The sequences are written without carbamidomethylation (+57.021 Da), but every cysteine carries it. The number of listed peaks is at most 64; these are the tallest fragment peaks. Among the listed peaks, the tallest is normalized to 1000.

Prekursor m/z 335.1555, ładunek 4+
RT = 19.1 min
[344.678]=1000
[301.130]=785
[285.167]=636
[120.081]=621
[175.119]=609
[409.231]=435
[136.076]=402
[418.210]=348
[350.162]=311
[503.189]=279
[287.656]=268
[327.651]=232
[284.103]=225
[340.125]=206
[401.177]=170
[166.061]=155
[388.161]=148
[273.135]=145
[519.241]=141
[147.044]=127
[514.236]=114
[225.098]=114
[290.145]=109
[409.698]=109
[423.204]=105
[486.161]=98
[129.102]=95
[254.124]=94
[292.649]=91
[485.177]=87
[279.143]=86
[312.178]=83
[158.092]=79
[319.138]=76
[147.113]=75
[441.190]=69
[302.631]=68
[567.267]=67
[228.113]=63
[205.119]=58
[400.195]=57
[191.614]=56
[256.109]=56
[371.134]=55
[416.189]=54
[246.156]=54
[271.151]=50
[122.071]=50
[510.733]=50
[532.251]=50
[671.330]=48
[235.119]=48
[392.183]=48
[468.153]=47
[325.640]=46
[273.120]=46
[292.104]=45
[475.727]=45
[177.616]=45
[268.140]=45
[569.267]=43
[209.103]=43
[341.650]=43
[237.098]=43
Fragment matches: 175.119 y_1 | 290.145 y_2 | 287.656 y_4++ | 344.678 y_5++ | 279.143 y_6+++ | 475.727 y_7++ | 519.241 y_8++ | 392.183 y_9+++ | 301.130 b_2 | 388.161 b_3 | 503.189 b_4 | 350.162 b_8+++ | 158.092 y_1-NH3 | 273.120 y_2-NH3 | 400.195 y_3-H2O | 401.177 y_3-NH3 | 409.698 y_6-NH3++ | 510.733 y_8-NH3++ | 485.177 b_4-H2O | 273.135 a_2 | 225.098 internal HS | 271.151 internal NR | 285.167 internal RQ | 340.125 internal HSD | 514.236 internal NRQD | 120.081 imm(F) | 136.076 imm(Y)
Best match: YHSDFNRQDR (confident, 99%)
Precursor error: +1.5 ppm
Explained intensity: 66%
Backbone bonds with an ion: 8 of 9
Protein: Scaffold attachment factor B1 (SAFB, Q15424)
Species: Homo sapiens
Residues whose order the peaks leave open: R7-Q8

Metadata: Sample source (organism): Homo sapiens. Sample details: clinical group: histologically normal; time: fetal; material: gut; extract: basic reversed-phase peptide fractionation; method: basic reversed-phase fractionation, LTQ Orbitrap Elite; fraction: 21. The protein sample was treated with trypsin for digestion. The technique used to fragment the peptides was HCD.